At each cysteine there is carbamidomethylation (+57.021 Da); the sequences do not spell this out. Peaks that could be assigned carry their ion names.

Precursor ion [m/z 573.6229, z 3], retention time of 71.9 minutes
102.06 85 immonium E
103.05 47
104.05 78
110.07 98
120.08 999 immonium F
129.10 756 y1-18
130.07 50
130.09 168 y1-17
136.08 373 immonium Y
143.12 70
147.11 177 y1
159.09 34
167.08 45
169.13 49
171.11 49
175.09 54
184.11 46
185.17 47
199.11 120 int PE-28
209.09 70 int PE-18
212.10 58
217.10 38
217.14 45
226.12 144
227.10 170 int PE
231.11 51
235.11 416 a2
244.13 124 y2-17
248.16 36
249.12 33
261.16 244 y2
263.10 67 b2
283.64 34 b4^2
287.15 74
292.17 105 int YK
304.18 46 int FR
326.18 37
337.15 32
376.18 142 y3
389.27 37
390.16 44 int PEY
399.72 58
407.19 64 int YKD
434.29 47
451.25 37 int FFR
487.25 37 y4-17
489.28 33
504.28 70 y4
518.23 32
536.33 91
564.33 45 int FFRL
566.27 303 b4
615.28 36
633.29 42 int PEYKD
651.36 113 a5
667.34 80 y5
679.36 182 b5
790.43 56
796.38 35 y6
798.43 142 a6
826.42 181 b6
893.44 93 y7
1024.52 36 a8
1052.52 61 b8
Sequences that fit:
  DFFRLFPEYKDNK (firm)
Theoretical neutral mass: 1717.8464 Da; Explained intensity: 78%; Backbone bonds with an ion: 10 of 12; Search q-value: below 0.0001; Taxon: Mus musculus; Precursor neutral mass: 1717.847 Da

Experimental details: Biological source: Mus musculus. Sample details: fraction: SAX fraction pH 3. Protease used: trypsin. For these spectra the fragmentation method was HCD.